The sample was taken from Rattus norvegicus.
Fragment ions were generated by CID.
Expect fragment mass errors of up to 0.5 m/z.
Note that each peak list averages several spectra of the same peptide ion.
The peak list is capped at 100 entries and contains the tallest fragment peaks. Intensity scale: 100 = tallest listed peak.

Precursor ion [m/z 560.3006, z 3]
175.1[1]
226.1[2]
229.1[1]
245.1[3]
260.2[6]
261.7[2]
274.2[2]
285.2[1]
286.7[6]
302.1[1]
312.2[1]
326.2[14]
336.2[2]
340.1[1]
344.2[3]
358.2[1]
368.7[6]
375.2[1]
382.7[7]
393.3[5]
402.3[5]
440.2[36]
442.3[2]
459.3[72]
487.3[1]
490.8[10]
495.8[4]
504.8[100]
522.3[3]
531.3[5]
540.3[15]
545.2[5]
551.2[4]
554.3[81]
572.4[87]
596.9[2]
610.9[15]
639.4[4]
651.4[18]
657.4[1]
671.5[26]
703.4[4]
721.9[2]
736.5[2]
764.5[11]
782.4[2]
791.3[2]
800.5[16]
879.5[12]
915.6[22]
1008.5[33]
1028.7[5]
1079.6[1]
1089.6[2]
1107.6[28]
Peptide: RVHEEIDEVIGQVR
Confidence in the match: near certain, 99%
Modified residues: none; Elemental formula: C71H119N23O24; Cleavages seen: 10 of 13; Protein: Cytochrome P450 2D26 (Cyp2d26, P10634); Residues: 333-346; Stretches of unproven order: R1-H3, V13-R14
Peak annotations:
  504.8 b8²⁺
  572.4 y5
  459.3 y4
  440.2 b7²⁺
  1008.5 b8
  1107.6 b9
  671.5 y6
  915.6 y8
  651.4 b5
  800.5 y7
  610.9 b10²⁺
  326.2 b5²⁺
  879.5 b7
  764.5 b6
  382.7 b6²⁺
  286.7 y5²⁺
  545.2 b9-H2O²⁺
  393.3 b3
  1028.7 y9
  402.3 y3
  639.4 b11²⁺
  495.8 b8-H2O²⁺
  522.3 b4
  336.2 y6²⁺
  274.2 y2